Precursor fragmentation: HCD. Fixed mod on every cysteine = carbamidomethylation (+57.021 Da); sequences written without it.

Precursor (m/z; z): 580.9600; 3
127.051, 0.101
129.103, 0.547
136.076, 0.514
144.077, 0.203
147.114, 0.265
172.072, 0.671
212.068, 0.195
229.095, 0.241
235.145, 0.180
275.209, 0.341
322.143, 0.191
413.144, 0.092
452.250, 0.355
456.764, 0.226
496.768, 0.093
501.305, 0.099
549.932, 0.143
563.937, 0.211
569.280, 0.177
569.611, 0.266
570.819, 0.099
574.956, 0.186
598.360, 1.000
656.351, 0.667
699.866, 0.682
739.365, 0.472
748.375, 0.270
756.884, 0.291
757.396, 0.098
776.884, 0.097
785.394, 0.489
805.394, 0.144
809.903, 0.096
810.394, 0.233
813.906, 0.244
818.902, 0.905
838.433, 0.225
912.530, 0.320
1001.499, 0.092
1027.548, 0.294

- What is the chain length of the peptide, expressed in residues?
  The peptide is 17 residues long.

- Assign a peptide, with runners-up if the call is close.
  NGGNSGNLDGEKPPEKK (99%)

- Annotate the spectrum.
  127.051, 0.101 ?
129.103, 0.547 y1-18
136.076, 0.514 ?
144.077, 0.203 a2
147.114, 0.265 y1
172.072, 0.671 b2
212.068, 0.195 b3-17
229.095, 0.241 b3
235.145, 0.180 ?
275.209, 0.341 y2
322.143, 0.191 ?
413.144, 0.092 b5-17
452.250, 0.355 internal-EKPP
456.764, 0.226 y8^2
496.768, 0.093 ?
501.305, 0.099 y4
549.932, 0.143 ?
563.937, 0.211 ?
569.280, 0.177 ?
569.611, 0.266 ?
570.819, 0.099 y10^2
574.956, 0.186 parent-18^3
598.360, 1.000 y5
656.351, 0.667 y12^2
699.866, 0.682 y13^2
739.365, 0.472 ?
748.375, 0.270 y14-17^2
756.884, 0.291 y14^2
757.396, 0.098 ?
776.884, 0.097 y15-17^2
785.394, 0.489 y15^2
805.394, 0.144 y16-17^2
809.903, 0.096 ?
810.394, 0.233 ?
813.906, 0.244 y16^2
818.902, 0.905 ?
838.433, 0.225 ?
912.530, 0.320 ?
1001.499, 0.092 ?
1027.548, 0.294 y9

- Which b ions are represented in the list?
  b2 and b3.